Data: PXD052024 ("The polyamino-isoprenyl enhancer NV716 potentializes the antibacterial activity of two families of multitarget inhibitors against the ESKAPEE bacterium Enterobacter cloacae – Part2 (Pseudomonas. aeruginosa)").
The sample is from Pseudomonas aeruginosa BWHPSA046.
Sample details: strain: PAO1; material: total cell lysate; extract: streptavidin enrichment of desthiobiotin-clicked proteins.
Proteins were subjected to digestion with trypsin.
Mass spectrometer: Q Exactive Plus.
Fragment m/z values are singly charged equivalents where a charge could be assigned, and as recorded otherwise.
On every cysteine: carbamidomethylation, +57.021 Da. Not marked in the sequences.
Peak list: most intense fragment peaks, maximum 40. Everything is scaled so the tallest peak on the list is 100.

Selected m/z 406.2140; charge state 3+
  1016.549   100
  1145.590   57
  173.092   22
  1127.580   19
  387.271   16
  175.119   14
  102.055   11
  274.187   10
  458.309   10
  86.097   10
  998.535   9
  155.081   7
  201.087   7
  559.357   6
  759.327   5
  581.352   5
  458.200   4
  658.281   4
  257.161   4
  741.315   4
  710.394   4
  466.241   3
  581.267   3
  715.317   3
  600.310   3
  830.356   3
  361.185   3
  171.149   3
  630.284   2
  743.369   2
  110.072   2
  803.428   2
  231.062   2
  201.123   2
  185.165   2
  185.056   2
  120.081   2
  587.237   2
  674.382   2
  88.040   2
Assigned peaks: 175.12 -> y1 +R, 274.19 -> y2 +V, 387.27 -> y3 +I, 458.31 -> y4 +A, 559.36 -> y5 +T, 674.38 -> y6 +D, 803.43 -> y7 +E, 1016.55 -> y9 +GR, 1145.59 -> y10 +E, 201.09 -> b2 +AE, 658.28 -> b6, 759.33 -> b7 +T, 830.36 -> b8 +A, 257.16 -> y2-NH3, 998.54 -> y9-H2O, 1127.58 -> y10-H2O, 741.32 -> b7-H2O, 173.09 -> a2, 630.28 -> a6, 458.20 -> int GRED, 86.10 -> Imm-L/I, 88.04 -> Imm-D, 102.06 -> Imm-E
Peptide call: AEGREDTAIVR
Estimated probability: 99%
Other contenders: none found
Molecular formula: C49H85N17O19
Matched intensity: 87%
Neutral mass: 1215.620 Da
Residues whose order the peaks leave open: G3-R4